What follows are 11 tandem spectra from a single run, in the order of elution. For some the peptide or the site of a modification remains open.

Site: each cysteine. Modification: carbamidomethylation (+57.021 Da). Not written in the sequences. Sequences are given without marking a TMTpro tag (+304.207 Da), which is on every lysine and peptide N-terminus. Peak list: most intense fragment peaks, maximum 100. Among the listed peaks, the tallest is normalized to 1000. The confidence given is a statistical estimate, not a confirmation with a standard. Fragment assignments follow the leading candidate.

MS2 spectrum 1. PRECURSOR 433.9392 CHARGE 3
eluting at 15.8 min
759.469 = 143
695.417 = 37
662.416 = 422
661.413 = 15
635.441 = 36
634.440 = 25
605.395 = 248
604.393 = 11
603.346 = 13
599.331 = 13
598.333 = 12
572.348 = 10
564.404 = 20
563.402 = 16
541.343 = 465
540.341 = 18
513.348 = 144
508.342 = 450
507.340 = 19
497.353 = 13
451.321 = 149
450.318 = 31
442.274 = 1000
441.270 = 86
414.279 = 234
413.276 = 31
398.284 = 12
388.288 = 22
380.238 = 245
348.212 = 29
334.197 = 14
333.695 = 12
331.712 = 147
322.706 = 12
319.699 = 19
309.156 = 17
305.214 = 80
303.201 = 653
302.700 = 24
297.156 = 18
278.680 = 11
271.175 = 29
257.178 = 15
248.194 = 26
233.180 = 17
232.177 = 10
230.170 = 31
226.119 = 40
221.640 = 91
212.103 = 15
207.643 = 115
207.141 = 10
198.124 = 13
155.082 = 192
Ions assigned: 451.32 -> y(1), 508.34 -> y(2), 605.40 -> y(3), 303.20 -> y(3)^2+, 662.42 -> y(4), 331.71 -> y(4)^2+, 759.47 -> y(5), 380.24 -> y(5)^2+, 442.27 -> b(1), 221.64 -> b(1)^2+, 541.34 -> b(2), 271.18 -> b(2)^2+, 319.70 -> b(3)^2+, 695.42 -> b(4), 348.21 -> b(4)^2+, 414.28 -> a(1), 513.35 -> a(2), 155.08 -> internal PG, 212.10 -> internal GPG, 309.16 -> internal PGPG, 305.21 -> whole tag
Candidate: HVPGPGK
Match probability: 98%

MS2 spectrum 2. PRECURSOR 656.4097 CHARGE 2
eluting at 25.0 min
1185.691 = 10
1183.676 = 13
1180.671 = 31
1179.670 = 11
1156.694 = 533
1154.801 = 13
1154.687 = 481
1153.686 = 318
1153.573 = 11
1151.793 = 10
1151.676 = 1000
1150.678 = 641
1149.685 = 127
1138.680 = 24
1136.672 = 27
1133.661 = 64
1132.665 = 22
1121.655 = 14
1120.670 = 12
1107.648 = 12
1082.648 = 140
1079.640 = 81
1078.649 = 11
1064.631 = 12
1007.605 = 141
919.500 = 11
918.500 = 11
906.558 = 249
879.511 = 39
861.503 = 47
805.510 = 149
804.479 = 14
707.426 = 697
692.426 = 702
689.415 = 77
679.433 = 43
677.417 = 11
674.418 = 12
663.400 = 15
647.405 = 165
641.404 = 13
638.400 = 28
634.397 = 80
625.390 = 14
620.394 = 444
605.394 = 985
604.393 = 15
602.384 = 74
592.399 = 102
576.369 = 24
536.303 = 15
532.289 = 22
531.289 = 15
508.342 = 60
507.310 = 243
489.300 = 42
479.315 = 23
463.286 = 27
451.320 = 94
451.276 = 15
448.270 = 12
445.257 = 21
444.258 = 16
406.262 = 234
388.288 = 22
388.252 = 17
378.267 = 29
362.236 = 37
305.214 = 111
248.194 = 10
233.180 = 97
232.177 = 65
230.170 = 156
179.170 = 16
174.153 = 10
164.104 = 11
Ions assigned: 451.32 -> y(1), 508.34 -> y(2), 605.39 -> y(3), 692.43 -> y(4), 805.51 -> y(5), 906.56 -> y(6), 406.26 -> b(1), 507.31 -> b(2), 620.39 -> b(3), 707.43 -> b(4), 804.48 -> b(5), 861.50 -> b(6), 674.42 -> y(4)-18, 489.30 -> b(2)-18, 602.38 -> b(3)-18, 689.42 -> b(4)-18, 378.27 -> a(1), 479.32 -> a(2), 592.40 -> a(3), 679.43 -> a(4), 647.41 -> parent-18^2+, 305.21 -> whole tag
Candidate: TTISPGK
Match probability: 99%

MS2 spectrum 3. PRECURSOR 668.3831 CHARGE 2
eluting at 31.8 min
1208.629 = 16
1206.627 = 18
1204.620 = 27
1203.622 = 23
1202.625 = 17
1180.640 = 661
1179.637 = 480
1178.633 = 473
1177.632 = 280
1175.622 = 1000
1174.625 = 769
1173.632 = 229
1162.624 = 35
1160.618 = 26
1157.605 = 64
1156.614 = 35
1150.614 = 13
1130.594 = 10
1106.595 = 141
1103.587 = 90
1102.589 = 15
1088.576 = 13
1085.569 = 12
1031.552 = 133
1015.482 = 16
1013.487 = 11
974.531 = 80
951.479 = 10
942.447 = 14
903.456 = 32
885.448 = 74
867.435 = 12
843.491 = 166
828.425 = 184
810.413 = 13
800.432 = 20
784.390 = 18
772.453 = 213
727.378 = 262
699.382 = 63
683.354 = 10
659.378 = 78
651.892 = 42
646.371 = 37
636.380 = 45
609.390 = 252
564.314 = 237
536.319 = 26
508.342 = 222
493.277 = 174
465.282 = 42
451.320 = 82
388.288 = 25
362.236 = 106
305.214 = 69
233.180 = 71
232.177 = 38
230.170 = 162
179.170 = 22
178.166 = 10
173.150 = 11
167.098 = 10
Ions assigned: 451.32 -> y(1), 508.34 -> y(2), 609.39 -> y(3), 772.45 -> y(4), 843.49 -> y(5), 974.53 -> y(6), 362.24 -> b(1), 493.28 -> b(2), 564.31 -> b(3), 727.38 -> b(4), 828.43 -> b(5), 885.45 -> b(6), 810.41 -> b(5)-18, 867.44 -> b(6)-18, 465.28 -> a(2), 536.32 -> a(3), 699.38 -> a(4), 800.43 -> a(5), 659.38 -> parent-18^2+, 305.21 -> whole tag
Candidate: GMAYTGK
Match probability: 99%

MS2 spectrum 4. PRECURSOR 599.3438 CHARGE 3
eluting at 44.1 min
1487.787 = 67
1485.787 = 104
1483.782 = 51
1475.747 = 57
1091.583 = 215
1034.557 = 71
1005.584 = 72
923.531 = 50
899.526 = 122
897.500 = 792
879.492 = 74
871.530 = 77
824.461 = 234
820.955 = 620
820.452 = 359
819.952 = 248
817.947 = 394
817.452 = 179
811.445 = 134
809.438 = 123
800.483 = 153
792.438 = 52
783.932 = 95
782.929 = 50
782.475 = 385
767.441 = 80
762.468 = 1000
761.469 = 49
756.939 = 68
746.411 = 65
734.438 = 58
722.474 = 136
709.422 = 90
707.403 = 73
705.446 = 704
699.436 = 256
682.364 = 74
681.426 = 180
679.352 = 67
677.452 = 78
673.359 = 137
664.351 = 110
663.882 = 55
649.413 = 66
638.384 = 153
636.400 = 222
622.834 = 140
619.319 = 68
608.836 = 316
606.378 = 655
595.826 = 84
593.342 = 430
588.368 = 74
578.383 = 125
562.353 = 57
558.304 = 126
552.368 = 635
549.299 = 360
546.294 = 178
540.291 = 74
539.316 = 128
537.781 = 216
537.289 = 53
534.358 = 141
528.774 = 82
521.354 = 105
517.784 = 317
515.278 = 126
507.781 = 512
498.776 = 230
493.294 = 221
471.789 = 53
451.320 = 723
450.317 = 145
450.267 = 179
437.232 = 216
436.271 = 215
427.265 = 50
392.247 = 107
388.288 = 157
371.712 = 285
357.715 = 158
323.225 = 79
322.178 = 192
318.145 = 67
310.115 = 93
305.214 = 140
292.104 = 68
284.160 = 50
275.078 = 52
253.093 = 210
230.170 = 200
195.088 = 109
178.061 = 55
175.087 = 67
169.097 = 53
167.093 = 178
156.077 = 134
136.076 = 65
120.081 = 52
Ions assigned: 451.32 -> y(1), 552.37 -> y(2), 699.44 -> y(3), 782.48 -> y(4), 897.50 -> y(5), 1034.56 -> y(6), 517.78 -> y(6)^2+, 1091.58 -> y(7), 546.29 -> y(7)^2+, 595.83 -> y(8)^2+, 392.25 -> b(1), 493.29 -> b(2), 606.38 -> b(3), 705.45 -> b(4), 762.47 -> b(5), 899.53 -> b(6), 450.27 -> b(6)^2+, 507.78 -> b(7)^2+, 549.30 -> b(8)^2+, 622.83 -> b(9)^2+, 673.36 -> b(10)^2+, 534.36 -> y(2)-18, 681.43 -> y(3)-18, 879.49 -> y(5)-18, 537.29 -> y(7)-18^2+, 537.78 -> y(7)-17^2+, 588.37 -> b(3)-18, 498.78 -> b(7)-18^2+, 540.29 -> b(8)-18^2+, 664.35 -> b(10)-18^2+, 578.38 -> a(3), 677.45 -> a(4), 871.53 -> a(6), 593.34 -> parent-18^3+, 167.09 -> internal GH-28, 195.09 -> internal GH, 253.09 -> internal HD, 310.12 -> internal GHD, 120.08 -> imm. F, 305.21 -> whole tag
Candidate: STLVGHDT[-18.0106]FTK
Match probability: 65%
Other possibilities: STLVGHD[-18.0106]TFTK (confidence 20%)
Too few site-determining ions to place the modification firmly.

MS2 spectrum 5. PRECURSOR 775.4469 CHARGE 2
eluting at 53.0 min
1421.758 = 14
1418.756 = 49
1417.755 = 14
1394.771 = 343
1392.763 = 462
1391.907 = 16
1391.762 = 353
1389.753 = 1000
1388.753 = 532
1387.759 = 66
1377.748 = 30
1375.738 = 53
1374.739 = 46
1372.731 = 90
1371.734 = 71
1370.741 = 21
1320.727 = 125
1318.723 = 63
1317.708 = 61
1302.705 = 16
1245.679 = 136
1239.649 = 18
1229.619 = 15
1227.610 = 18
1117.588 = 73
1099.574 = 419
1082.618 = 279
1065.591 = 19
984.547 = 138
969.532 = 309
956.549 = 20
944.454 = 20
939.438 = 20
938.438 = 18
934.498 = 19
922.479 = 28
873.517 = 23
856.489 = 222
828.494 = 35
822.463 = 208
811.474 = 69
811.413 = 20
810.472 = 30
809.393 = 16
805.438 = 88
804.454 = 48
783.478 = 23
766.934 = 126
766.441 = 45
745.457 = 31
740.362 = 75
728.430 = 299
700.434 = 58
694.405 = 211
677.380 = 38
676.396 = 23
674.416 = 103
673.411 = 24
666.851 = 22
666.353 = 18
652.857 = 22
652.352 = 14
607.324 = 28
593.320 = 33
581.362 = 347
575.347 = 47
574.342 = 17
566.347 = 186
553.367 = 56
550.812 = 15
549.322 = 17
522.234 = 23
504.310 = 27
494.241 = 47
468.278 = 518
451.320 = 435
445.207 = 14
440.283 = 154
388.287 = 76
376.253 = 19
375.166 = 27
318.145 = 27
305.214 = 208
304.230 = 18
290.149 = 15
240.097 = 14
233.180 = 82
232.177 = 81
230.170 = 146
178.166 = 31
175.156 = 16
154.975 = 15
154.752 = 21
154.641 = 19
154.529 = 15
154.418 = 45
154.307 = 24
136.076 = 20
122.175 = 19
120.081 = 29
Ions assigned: 451.32 -> y(1), 566.35 -> y(2), 694.41 -> y(3), 822.46 -> y(4), 969.53 -> y(5), 1082.62 -> y(6), 468.28 -> b(1), 581.36 -> b(2), 728.43 -> b(3), 856.49 -> b(4), 984.55 -> b(5), 1099.57 -> b(6), 549.32 -> y(2)-17, 676.40 -> y(3)-18, 677.38 -> y(3)-17, 804.45 -> y(4)-18, 805.44 -> y(4)-17, 1065.59 -> y(6)-17, 440.28 -> a(1), 553.37 -> a(2), 700.43 -> a(3), 828.49 -> a(4), 956.55 -> a(5), 766.44 -> parent-18^2+, 766.93 -> parent-17^2+, 120.08 -> imm. F, 136.08 -> imm. Y, 305.21 -> whole tag
Candidate: YLFQQDK
Match probability: 99%

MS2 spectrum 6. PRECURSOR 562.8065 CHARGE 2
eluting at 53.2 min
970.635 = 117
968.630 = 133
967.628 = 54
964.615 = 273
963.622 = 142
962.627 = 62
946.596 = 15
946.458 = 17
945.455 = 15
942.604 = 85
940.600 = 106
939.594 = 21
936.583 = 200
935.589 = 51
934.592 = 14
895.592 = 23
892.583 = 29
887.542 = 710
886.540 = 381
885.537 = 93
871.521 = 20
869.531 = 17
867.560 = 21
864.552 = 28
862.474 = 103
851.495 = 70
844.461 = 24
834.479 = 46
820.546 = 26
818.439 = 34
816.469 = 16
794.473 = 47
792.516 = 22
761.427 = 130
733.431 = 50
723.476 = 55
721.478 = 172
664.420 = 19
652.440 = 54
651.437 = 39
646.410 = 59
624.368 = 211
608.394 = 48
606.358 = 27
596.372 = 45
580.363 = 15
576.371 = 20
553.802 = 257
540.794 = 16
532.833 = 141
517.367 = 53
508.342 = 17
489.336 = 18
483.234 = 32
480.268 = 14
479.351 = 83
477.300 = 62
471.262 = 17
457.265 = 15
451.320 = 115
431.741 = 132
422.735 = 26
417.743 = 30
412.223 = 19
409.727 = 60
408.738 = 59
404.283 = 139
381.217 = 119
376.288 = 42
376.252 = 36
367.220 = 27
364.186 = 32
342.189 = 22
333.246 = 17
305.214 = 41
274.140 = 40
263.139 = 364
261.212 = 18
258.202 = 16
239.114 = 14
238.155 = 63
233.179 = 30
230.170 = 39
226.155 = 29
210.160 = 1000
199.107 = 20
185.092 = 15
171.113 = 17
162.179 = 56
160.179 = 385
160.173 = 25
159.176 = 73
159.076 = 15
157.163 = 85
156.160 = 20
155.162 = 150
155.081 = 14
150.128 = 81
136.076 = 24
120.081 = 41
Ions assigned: 263.14 -> y(2), 364.19 -> y(3), 376.25 -> b(1), 477.30 -> b(2), 624.37 -> b(3), 761.43 -> b(4), 381.22 -> b(4)^2+, 862.47 -> b(5), 431.74 -> b(5)^2+, 480.27 -> b(6)^2+, 483.23 -> y(4)-18, 606.36 -> b(3)-18, 844.46 -> b(5)-18, 422.74 -> b(5)-18^2+, 471.26 -> b(6)-18^2+, 596.37 -> a(3), 733.43 -> a(4), 834.48 -> a(5), 553.80 -> parent-18^2+, 120.08 -> imm. F, 305.21 -> whole tag
Candidate: ATFHTPF
Match probability: 95%

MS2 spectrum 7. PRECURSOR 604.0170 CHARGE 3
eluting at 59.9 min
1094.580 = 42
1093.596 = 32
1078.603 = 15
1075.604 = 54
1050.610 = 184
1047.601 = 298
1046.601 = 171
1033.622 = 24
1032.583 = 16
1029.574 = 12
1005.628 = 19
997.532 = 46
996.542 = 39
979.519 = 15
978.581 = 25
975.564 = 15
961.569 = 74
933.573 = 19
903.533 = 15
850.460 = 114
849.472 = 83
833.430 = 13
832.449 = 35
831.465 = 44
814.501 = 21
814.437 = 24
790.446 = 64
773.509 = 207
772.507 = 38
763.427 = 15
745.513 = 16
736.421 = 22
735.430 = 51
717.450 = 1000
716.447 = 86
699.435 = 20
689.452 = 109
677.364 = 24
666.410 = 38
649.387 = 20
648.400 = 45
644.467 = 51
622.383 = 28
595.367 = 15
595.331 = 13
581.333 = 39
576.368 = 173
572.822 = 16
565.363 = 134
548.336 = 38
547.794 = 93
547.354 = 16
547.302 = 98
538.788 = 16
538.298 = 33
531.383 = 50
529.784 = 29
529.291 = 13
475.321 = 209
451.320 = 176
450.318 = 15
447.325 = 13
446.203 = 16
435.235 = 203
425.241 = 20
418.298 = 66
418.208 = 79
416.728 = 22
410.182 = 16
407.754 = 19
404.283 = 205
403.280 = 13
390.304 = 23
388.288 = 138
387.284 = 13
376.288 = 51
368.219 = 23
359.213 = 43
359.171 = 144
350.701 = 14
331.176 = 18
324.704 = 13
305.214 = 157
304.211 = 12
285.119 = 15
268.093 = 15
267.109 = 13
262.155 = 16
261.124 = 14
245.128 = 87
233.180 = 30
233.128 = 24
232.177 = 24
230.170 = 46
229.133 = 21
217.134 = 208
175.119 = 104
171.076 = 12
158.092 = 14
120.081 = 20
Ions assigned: 451.32 -> y(1), 565.36 -> y(2), 666.41 -> y(3), 735.43 -> y(4), 368.22 -> y(4)^2+, 849.47 -> y(5), 425.24 -> y(5)^2+, 996.54 -> y(6), 1093.60 -> y(7), 547.30 -> y(7)^2+, 404.28 -> b(1), 475.32 -> b(2), 717.45 -> b(4), 814.50 -> b(5), 961.57 -> b(6), 1075.60 -> b(7), 547.35 -> y(2)-18, 548.34 -> y(2)-17, 648.40 -> y(3)-18, 649.39 -> y(3)-17, 324.70 -> y(3)-18^2+, 359.21 -> y(4)-18^2+, 831.47 -> y(5)-18, 832.45 -> y(5)-17, 416.73 -> y(5)-17^2+, 979.52 -> y(6)-17, 538.30 -> y(7)-18^2+, 538.79 -> y(7)-17^2+, 595.33 -> y(8)-17^2+, 699.44 -> b(4)-18, 376.29 -> a(1), 447.33 -> a(2), 576.37 -> a(3), 689.45 -> a(4), 933.57 -> a(6), 171.08 -> internal S[-18.0106]T, 217.13 -> internal PF-28, 245.13 -> internal PF, 267.11 -> internal NS[-18.0106]T-18, 285.12 -> internal NS[-18.0106]T, 359.17 -> internal PFN, 120.08 -> imm. F, 305.21 -> whole tag
Candidate: VAEIPFNS[-18.0106]TNK
Match probability: 80%
Other possibilities: VAEIPFNST[-18.0106]NK (confidence 10%)
Too few site-determining ions to place the modification firmly.

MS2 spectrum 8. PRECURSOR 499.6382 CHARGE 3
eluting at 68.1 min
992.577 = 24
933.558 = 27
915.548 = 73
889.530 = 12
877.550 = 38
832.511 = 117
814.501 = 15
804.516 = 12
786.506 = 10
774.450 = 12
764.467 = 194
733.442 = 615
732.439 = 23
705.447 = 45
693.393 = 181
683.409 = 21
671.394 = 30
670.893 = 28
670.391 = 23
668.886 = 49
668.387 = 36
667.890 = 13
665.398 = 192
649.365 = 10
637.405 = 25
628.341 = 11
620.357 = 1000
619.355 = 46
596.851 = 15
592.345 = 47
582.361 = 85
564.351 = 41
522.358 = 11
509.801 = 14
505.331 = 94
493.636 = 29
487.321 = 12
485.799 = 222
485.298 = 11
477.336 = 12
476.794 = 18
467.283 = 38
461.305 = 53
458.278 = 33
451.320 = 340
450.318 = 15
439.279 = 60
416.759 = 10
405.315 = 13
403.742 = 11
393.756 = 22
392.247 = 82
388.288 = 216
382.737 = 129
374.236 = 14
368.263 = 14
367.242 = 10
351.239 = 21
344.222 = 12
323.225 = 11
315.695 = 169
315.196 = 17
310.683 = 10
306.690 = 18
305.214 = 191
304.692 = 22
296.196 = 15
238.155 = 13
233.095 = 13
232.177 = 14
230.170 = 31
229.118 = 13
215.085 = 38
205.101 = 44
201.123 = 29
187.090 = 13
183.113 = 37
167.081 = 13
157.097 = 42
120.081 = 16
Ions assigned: 451.32 -> y(1), 582.36 -> y(2), 665.40 -> y(3), 764.47 -> y(4), 382.74 -> y(4)^2+, 877.55 -> y(5), 439.28 -> y(5)^2+, 992.58 -> y(6), 392.25 -> b(1), 505.33 -> b(2), 620.36 -> b(3), 733.44 -> b(4), 832.51 -> b(5), 915.55 -> b(6), 564.35 -> y(2)-18, 487.32 -> b(2)-18, 814.50 -> b(5)-18, 477.34 -> a(2), 705.45 -> a(4), 804.52 -> a(5), 493.64 -> parent-18^3+, 183.11 -> internal VT[-18.0106], 187.09 -> internal T[-18.0106]M-28, 201.12 -> internal LD-28, 215.09 -> internal T[-18.0106]M, 229.12 -> internal LD, 296.20 -> internal LVT[-18.0106], 305.21 -> whole tag
Candidate: SLDLVT[-18.0106]MK
Match probability: 85%

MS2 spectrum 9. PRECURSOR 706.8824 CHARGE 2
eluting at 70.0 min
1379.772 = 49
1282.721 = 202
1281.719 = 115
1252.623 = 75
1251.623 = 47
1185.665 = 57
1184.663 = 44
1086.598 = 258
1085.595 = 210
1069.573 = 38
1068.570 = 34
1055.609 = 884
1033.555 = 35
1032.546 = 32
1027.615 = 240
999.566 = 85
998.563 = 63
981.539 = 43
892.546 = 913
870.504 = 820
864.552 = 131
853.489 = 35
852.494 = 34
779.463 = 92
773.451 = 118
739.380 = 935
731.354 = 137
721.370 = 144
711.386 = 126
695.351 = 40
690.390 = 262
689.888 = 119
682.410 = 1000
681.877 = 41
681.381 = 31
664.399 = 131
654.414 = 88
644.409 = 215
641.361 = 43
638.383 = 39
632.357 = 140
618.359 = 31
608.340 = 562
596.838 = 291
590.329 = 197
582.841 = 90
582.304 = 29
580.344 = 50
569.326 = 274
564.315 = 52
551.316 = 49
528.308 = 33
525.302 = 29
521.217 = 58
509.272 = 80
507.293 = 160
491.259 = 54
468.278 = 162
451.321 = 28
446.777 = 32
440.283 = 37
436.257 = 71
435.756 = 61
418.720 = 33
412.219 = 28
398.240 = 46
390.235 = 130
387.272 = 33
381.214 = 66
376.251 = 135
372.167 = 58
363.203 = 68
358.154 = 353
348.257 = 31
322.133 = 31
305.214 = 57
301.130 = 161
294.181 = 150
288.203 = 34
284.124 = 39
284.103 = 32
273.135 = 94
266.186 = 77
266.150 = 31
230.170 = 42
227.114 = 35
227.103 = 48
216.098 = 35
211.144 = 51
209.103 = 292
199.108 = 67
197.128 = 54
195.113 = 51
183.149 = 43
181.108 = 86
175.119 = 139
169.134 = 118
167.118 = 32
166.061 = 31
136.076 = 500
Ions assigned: 358.15 -> y(3), 521.22 -> y(4), 731.35 -> y(6), 468.28 -> b(1), 569.33 -> b(2), 682.41 -> b(3), 779.46 -> b(4), 892.55 -> b(5), 1055.61 -> b(6), 596.84 -> b(7)^2+, 632.36 -> b(8)^2+, 551.32 -> b(2)-18, 664.40 -> b(3)-18, 440.28 -> a(1), 654.41 -> a(3), 864.55 -> a(5), 1027.62 -> a(6), 372.17 -> internal YHA, 582.30 -> internal PLYHA, 136.08 -> imm. Y, 305.21 -> whole tag
Candidate: YTLPLYHAM
Match probability: 99%

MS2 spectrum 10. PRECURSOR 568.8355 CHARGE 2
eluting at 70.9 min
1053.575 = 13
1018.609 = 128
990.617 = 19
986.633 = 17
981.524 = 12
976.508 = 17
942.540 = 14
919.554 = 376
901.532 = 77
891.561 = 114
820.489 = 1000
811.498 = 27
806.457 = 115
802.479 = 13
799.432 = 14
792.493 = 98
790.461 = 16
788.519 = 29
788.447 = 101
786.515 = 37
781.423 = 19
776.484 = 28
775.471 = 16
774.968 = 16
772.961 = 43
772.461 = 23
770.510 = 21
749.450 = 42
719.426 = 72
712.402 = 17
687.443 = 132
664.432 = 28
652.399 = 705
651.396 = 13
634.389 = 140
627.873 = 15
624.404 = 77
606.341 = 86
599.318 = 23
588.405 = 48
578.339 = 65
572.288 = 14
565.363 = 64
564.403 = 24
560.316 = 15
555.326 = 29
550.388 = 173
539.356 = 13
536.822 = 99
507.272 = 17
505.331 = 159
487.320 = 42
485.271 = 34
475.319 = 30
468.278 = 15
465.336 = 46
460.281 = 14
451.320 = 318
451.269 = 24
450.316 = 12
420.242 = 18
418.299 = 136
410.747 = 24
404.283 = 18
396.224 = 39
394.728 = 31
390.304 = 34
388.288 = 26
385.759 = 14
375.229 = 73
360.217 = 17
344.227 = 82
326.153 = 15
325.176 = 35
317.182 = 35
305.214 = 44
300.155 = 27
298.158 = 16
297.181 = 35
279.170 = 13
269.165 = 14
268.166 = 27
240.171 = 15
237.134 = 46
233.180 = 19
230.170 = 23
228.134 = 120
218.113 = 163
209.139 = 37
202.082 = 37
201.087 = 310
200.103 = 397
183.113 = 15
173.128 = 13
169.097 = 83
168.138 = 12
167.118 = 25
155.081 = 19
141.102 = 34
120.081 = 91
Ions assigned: 218.11 -> y(2), 317.18 -> y(3), 485.27 -> y(5), 418.30 -> b(1), 505.33 -> b(2), 652.40 -> b(3), 749.45 -> b(4), 820.49 -> b(5), 919.55 -> b(6), 200.10 -> y(2)-18, 201.09 -> y(2)-17, 300.16 -> y(3)-17, 487.32 -> b(2)-18, 634.39 -> b(3)-18, 802.48 -> b(5)-18, 390.30 -> a(1), 624.40 -> a(3), 792.49 -> a(5), 891.56 -> a(6), 560.32 -> parent-17^2+, 141.10 -> internal PA-28, 169.10 -> internal PA, 228.13 -> internal VQ, 268.17 -> internal PAV, 396.22 -> internal PAVQ, 120.08 -> imm. F, 305.21 -> whole tag
Candidate: ISFPAVQA
Match probability: 99%

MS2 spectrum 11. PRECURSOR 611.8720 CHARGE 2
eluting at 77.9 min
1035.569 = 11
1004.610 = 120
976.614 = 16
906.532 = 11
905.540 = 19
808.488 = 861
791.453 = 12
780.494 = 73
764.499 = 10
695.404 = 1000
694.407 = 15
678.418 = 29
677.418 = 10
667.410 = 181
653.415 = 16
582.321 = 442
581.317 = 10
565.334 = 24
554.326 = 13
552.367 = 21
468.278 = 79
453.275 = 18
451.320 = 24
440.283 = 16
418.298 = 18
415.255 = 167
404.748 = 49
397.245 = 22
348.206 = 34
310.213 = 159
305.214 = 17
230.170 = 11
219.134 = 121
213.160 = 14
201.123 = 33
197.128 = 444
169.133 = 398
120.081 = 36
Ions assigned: 219.13 -> y(2), 415.26 -> y(4), 468.28 -> b(1), 582.32 -> b(2), 695.40 -> b(3), 808.49 -> b(4), 905.54 -> b(5), 1004.61 -> b(6), 201.12 -> y(2)-18, 397.25 -> y(4)-18, 440.28 -> a(1), 554.33 -> a(2), 667.41 -> a(3), 780.49 -> a(4), 976.61 -> a(6), 169.13 -> internal PV-28, 197.13 -> internal PV, 213.16 -> internal VL, 310.21 -> internal IPV, 305.21 -> whole tag
Candidate: YNIIPVLS
Match probability: 99%

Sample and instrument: Biological source: Mus musculus. Sample conditions: extract: streptavidin-enriched biotinylated proteins; fraction: fraction 8. Proteolysis was carried out with trypsin. Which fragmentation method? HCD.